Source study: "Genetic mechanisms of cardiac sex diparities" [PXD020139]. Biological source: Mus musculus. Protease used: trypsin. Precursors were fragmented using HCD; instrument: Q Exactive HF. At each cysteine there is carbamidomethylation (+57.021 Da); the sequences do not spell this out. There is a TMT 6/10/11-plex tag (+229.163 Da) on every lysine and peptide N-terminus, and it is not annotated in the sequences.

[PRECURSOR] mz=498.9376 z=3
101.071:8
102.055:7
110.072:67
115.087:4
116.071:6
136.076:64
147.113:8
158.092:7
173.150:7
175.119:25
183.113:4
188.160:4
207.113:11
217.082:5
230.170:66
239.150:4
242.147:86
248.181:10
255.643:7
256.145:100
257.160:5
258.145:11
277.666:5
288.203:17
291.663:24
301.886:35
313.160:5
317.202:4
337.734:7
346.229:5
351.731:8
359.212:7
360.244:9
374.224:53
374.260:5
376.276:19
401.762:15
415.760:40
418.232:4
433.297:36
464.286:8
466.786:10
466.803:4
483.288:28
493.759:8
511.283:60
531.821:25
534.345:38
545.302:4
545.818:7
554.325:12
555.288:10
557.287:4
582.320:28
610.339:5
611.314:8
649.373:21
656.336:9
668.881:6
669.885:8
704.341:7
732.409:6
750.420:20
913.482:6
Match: SGHAYTDTGK, probability 99%
Formula: C59[13C]8H105N15[15N]2O21
Share of listed intensity explained: 57%
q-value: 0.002
Protein's organism: Mus musculus
Observed mass: 1493.791 Da
Termini: one end was not made by the enzyme
Order taken from the database: none
Ions assigned: [(110.072, "imm H"), (136.076, "imm Y"), (217.082, "int(TD)"), (230.170, "tag ion"), (256.145, "b3²⁺"), (291.663, "b4²⁺"), (317.202, "b1"), (346.229, "a2"), (374.224, "b2"), (376.276, "y1"), (433.297, "y2"), (483.288, "a3"), (511.283, "b3"), (534.345, "y3"), (554.325, "a4"), (582.320, "b4"), (649.373, "y4"), (732.409, "y5-H2O"), (750.420, "y5"), (913.482, "y6")]